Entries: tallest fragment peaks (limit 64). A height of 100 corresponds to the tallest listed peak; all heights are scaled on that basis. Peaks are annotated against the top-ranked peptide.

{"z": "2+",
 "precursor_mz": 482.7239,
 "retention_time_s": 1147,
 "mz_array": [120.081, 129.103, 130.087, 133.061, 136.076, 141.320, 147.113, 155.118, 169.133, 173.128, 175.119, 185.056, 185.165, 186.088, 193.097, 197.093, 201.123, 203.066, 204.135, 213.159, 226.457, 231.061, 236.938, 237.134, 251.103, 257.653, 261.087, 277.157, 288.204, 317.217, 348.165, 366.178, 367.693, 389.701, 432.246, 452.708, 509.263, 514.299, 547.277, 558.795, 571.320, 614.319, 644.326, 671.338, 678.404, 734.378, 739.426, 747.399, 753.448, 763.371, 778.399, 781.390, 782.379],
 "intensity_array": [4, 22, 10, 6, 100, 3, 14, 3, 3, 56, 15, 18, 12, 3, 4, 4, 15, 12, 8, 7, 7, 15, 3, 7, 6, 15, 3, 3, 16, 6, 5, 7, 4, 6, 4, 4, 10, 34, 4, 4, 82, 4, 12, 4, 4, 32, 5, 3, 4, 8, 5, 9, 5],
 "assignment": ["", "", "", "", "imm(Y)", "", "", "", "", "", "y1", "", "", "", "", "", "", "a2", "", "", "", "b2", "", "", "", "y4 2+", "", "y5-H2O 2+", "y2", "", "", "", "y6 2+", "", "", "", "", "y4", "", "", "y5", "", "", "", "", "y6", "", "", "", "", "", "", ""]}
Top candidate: DDYGPELR
P(correct): 95%
Mods: none; Molecular formula: C41H61N11O16; Calculated monoisotopic mass: 963.4298 Da; Error: +3.6 ppm; Explained intensity: 50%; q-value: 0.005; Observed mass: 963.433 Da
Likely interfering peptide: TVEVHVHPDDLGK/3 at m/z 482.58, with y1 (147.113); b2 (201.123); y2 (204.135); y3 (317.217); y4 (432.246); y6 (644.326); y7 (781.390)

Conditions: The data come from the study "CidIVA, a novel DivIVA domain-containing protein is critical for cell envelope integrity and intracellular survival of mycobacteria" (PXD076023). Conditions of this sample: organism: Mycobacterium smegmatis; material: cell lysate immunoprecipitate; treatment: anti-FLAG pull-down; time: 12 h growth. Protease: trypsin. Instrument: orbitrap, HCD.